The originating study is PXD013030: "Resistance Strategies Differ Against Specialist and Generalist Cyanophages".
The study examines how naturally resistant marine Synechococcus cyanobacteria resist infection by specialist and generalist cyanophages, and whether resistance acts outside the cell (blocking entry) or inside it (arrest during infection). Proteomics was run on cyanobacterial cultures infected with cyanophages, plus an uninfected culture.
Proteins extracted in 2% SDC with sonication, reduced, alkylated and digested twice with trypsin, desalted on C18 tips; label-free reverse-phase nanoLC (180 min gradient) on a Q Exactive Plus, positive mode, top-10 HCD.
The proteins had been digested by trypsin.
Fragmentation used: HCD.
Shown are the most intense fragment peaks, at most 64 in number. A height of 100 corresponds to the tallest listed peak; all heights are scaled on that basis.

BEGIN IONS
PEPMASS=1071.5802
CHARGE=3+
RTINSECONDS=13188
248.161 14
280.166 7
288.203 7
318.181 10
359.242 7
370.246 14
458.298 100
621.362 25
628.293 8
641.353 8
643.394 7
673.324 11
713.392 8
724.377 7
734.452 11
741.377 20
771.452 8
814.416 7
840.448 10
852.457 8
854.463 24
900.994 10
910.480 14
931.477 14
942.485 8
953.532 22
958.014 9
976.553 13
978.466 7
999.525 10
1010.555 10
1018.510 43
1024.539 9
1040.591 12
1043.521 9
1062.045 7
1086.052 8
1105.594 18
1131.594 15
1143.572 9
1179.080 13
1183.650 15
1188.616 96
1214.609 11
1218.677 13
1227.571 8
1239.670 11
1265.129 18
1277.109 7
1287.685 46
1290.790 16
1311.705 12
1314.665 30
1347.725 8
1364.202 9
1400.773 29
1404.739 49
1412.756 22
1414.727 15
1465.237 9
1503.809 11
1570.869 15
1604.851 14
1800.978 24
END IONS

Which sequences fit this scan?
#1 AGKLPADAQFALQTPVTVGELENQLYPITK: 99%

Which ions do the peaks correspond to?
y4 at 458.298 | y12 at 1404.739 | b25-H2O^2+ at 1287.685 | y5 at 621.362 | y16 at 1800.978 | b14 at 1412.756 | y9 at 1105.594 | b12 at 1183.650 | y2 at 248.161 | b4 at 370.246 | y14 at 1604.851 | y8 at 976.553 | y10 at 1218.677 | b13 at 1311.705 | y13 at 1503.809 | y6 at 734.452 | y16^2+ at 900.994 | b10 at 999.525 | b7-H2O^2+ at 318.181 | b9 at 852.457 | y11 at 1347.725

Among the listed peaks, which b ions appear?
b4, b9, b10, b12, b13 and b14.